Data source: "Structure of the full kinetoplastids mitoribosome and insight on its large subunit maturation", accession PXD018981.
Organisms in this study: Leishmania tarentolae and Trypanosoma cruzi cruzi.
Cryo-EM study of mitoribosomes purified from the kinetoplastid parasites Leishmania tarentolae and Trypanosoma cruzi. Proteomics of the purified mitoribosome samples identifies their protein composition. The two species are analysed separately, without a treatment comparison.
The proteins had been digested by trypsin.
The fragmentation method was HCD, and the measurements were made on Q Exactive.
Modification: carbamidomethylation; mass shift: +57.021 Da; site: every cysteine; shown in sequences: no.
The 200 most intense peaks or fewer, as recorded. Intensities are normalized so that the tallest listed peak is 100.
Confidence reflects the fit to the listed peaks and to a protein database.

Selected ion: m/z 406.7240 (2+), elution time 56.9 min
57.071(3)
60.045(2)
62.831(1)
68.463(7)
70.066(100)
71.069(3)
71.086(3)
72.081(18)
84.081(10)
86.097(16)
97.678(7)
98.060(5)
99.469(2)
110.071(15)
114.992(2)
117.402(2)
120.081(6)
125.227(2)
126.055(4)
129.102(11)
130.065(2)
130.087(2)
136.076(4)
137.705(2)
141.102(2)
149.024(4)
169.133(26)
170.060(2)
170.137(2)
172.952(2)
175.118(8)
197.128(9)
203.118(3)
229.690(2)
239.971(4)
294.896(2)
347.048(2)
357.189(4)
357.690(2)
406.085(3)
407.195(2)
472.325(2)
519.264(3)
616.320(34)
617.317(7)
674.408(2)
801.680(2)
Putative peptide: VPPASWR [probable, 95%]
Modified residues: none
Molecular formula: C38H57N11O9
Calculated monoisotopic mass: 811.4341 Da
Error: -0.8 ppm
Bond coverage: 4 of 6
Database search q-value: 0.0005
Protein: Uncharacterized protein (LtaPh_1612200, A0A640KCQ4)
What each peak is:
60.045: immonium S
70.066: immonium P
71.069: immonium P 13C
72.081: immonium V
169.133: a2
170.137: a2 13C
175.118: y1
197.128: b2
357.189: y6(2+)
357.690: y6(2+) 13C
519.264: y4
616.320: y5